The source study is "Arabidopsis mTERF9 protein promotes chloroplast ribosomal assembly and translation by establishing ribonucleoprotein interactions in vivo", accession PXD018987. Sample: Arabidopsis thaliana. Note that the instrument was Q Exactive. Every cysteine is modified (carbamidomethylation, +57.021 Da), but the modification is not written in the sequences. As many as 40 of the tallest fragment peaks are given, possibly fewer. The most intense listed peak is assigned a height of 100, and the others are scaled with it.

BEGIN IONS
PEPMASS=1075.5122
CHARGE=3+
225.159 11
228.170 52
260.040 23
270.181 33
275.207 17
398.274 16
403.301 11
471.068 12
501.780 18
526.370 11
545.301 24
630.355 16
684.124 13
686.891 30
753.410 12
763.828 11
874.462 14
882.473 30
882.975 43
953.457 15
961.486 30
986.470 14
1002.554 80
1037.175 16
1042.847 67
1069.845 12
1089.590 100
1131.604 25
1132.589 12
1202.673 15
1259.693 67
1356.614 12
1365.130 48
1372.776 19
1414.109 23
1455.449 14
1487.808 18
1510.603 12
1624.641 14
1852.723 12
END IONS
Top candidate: unidentified